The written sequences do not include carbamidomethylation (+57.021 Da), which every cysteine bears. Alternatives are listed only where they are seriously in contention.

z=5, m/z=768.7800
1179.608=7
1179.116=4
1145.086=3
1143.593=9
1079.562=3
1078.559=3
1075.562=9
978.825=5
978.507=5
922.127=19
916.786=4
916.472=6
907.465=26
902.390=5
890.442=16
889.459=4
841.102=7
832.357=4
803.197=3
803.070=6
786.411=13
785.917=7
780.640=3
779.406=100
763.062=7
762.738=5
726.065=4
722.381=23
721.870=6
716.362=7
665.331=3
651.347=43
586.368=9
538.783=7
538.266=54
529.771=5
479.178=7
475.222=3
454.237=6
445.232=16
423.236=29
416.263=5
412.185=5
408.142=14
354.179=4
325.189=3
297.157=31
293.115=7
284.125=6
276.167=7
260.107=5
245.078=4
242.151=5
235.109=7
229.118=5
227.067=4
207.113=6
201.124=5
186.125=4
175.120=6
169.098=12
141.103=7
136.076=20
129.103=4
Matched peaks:
mz,ion
175.120,y1 +R
276.167,y2 +T
423.236,y3 +F
538.266,y4 +D
651.347,y5 +L
722.381,y6 +A
779.406,y7 +G
907.465,y8 +Q
454.237,y8(2+)
978.507,y9 +A
1075.562,y10 +P
902.390,b8
665.331,b11(2+) +KLW
721.870,b12(2+) +L
785.917,b13(2+) +K
1079.562,b18(2+)
1143.593,b19(2+) +Q
762.738,b19(3+)
1179.116,b20(2+) +A
786.411,b20(3+)
922.127,b23(3+) +YED
889.459,y8-H2O
890.442,y8-NH3
445.232,y8-H2O(2+)
529.771,y10-NH3(2+)
141.103,internal PA-CO
169.098,internal PA
201.124,internal DL-CO
207.113,internal AY-CO
227.067,internal ED-H2O
229.118,internal DL
235.109,internal AY
242.151,internal LQ
245.078,internal ED
284.125,internal DPA
293.115,internal YE
297.157,internal PAQ
354.179,internal PAQG
408.142,internal YED
412.185,internal DPAQ
475.222,internal PYVD
479.178,internal AYED
716.362,internal PYVDLQ
136.076,imm(Y)
Likeliest peptide: ATDVDREDKLWLKPYVDLQAYEDPAQGALDFTR picked at isotope +1 (0.75) / ATDVDREDKLWLKPYVDLQ[Deamidated]AYEDPAQGALDFTR (0.15)
From protein: Ephrin type-A receptor 1 (EPHA1, P21709) | Protein positions: 585-617 | Organism: Homo sapiens

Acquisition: The sample was taken from Homo sapiens. Cleaved with trypsin. Method used for fragmentation: HCD.